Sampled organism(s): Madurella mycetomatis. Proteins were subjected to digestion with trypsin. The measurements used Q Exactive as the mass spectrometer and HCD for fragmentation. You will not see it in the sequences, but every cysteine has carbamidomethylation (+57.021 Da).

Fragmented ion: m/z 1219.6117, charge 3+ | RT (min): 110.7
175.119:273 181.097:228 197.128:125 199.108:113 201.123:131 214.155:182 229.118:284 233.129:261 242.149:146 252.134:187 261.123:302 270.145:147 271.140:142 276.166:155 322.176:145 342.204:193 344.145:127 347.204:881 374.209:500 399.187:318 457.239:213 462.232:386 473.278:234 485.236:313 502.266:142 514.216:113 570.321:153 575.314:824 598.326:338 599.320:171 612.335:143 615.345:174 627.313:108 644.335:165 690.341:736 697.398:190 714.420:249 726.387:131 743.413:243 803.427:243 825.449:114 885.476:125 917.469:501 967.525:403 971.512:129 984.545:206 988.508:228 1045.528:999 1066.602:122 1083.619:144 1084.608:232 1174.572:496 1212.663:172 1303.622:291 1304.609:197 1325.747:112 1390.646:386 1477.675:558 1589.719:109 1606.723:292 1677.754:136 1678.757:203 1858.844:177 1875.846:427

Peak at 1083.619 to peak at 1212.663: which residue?
That is a gap of 129.044, so it matches glutamate (E) (residue mass 129.043).

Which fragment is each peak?
175.119 (y1) | 181.097 (int. PT-H2O) | 199.108 (int. PT) | 201.123 (int. VE-CO) | 214.155 (a2) | 229.118 (int. VE) | 233.129 (int. PY-CO) | 242.149 (b2) | 252.134 (int. PTA-H2O) | 261.123 (int. PY) | 270.145 (int. PTA) | 271.140 (int. VGN) | 276.166 (y2) | 322.176 (b3-NH3) | 342.204 (int. VEL) | 344.145 (int. DLD) | 347.204 (y3) | 374.209 (int. LPY) | 399.187 (int. PTAE) | 462.232 (y4) | 473.278 (int. PYLV) | 485.236 (b4-NH3) | 502.266 (b4) | 575.314 (y5) | 598.326 (b5-NH3) | 615.345 (b5) | 690.341 (y6) | 697.398 (b6-NH3) | 714.420 (b6) | 803.427 (y7) | 885.476 (b8) | 917.469 (y8) | 967.525 (b9-NH3) | 984.545 (b9) | 988.508 (y9) | 1045.528 (y10) | 1066.602 (b10-NH3) | 1083.619 (b10) | 1174.572 (y11) | 1212.663 (b11) | 1303.622 (y12) | 1325.747 (b12) | 1390.646 (y13) | 1477.675 (y14) | 1606.723 (y15) | 1677.754 (y16) | 1678.757 (y16 M+1) | 1858.844 (y18-NH3) | 1875.846 (y18)

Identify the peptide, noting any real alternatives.
QLPYLVGNVVELLDLDPTAESSEEGANIDLDATR
Conf.: almost certain
Lower-ranked matches: none close

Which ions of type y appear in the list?
y1, y2, y3, y4, y5, y6, y7, y8, y9, y10, y11, y12, y13, y14, y15, y16 and y18.

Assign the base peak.
m/z 1045.528 is labelled y10, which refers to the last 10 residues (GANIDLDATR), charge 1+.